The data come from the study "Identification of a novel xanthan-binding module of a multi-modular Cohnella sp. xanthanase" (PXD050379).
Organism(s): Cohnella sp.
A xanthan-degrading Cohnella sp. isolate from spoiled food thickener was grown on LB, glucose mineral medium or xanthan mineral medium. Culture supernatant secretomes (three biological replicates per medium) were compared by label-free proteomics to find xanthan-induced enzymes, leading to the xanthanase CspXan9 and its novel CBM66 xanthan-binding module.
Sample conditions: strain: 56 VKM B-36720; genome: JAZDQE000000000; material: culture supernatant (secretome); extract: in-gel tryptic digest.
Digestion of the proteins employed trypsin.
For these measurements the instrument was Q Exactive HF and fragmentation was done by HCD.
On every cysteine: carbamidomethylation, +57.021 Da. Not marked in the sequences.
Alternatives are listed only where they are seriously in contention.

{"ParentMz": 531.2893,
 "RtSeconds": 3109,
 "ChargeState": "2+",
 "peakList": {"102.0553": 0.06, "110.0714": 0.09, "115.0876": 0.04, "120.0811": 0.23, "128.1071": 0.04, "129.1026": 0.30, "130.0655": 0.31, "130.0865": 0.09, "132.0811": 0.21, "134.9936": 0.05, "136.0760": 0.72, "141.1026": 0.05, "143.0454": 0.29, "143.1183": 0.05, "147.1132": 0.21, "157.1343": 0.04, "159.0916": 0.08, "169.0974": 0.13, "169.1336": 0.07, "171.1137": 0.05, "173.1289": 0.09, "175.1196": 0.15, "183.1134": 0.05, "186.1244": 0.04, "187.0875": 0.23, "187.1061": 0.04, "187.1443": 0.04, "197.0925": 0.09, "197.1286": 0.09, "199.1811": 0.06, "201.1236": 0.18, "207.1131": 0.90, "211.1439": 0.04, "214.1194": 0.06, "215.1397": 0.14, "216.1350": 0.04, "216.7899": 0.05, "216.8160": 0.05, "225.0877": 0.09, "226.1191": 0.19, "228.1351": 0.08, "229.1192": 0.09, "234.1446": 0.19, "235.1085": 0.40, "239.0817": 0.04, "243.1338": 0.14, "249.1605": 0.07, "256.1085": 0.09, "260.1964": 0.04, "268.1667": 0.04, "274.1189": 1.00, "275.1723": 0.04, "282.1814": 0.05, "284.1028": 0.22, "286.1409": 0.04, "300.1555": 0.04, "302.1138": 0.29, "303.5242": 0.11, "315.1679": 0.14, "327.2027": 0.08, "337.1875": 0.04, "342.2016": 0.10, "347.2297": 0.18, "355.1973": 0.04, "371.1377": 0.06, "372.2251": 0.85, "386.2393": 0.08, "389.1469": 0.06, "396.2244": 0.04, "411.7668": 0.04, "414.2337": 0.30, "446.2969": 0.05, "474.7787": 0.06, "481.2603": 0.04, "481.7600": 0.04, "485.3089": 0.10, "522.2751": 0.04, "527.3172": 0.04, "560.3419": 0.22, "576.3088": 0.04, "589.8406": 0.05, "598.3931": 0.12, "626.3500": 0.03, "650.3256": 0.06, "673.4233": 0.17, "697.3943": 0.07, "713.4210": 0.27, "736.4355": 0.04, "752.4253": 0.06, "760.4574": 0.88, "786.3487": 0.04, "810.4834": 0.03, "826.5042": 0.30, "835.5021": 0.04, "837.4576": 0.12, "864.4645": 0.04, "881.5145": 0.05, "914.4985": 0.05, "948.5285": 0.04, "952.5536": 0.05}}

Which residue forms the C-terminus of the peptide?
Residue: lysine (K).

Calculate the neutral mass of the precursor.
The calculation (m/z − 1.00728) × 2 returns 1060.564 Da.

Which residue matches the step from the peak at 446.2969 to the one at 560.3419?
The residue mass of asparagine (N) is 114.0429, which matches the gap of 114.0450.

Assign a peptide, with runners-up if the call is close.
DWSINVISK, 0.99

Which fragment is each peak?
- 274.1189: a(2)
- 760.4574: y(7)
- 129.1026: y(1)-18
- 414.2337: internal-SINV
- 302.1138: b(2)
- 560.3419: y(5)
- 284.1028: b(2)-18
- 147.1132: y(1)
- 234.1446: y(2)
- 347.2297: y(3)
- 673.4233: y(6)
- 215.1397: y(4)-17^2
- 315.1679: internal-SIN
- 130.0865: y(1)-17
- 159.0916: imm. W
- 327.2027: internal-INV
- 371.1377: b(3)-18
- 389.1469: b(3)
- 446.2969: y(4)
- 522.2751: parent-18^2
- 216.1350: y(2)-18
Probably co-isolated: AYLDLLPQK, 2+, precursor 530.81. Ions: b(2) 235.1085, y(2) 275.1723, y(3) 372.2251, y(4) 485.3089, y(5) 598.3931, y(6) 713.4210, y(7) 826.5042, b(8) 914.4985